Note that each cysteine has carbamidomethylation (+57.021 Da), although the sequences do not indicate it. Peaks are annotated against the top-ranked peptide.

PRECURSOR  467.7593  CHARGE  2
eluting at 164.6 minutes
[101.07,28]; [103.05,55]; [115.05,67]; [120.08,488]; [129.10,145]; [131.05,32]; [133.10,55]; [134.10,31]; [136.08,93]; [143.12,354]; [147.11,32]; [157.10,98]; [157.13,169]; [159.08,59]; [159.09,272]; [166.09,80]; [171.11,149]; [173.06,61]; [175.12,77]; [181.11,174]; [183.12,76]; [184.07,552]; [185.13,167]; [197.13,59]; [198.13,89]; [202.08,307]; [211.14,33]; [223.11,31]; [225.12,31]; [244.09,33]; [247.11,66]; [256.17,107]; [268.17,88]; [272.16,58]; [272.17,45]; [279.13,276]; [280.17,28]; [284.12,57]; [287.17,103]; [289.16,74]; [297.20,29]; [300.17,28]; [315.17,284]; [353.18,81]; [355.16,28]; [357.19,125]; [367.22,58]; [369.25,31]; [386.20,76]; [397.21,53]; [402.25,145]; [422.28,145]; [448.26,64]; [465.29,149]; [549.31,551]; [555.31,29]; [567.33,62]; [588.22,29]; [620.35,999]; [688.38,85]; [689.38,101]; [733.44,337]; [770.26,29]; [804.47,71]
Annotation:
- y1, 175.12
- y2, 289.16
- y3, 402.25
- y4, 549.31
- y5, 620.35
- y6, 733.44
- y6^2, 367.22
- y7, 804.47
- b1, 131.05
- b2, 202.08
- b3, 315.17
- b4, 386.20
- b2-H2O, 184.07
- a1, 103.05
- a3, 287.17
- int AL-CO, 157.13
- int AL, 185.13
- int ALA, 256.17
- Imm-F, 120.08
Likeliest peptide: [Carbamyl]-SALAFLNR
Probability: 99%
Modifications: carbamylation on the N-terminus | Calculated mass: 933.5032 Da | Protein match: Rac GTPase-activating protein 1 (RACGAP1, Q9H0H5) | Position in protein: 123-130 | Protein's organism: Homo sapiens | Neutral mass: 933.504 Da | Residues the ladder does not order: none

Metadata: Sample: Homo sapiens. Conditions of this sample: material: cells; strain: 143B.TK- and its rho0 derivative (mixed); method: SILAC labelling, Q Exactive; silac mix: rho0 cells versus parental 143B.TK- cells. Digestion of the proteins employed trypsin. MS/MS fragmentation: HCD.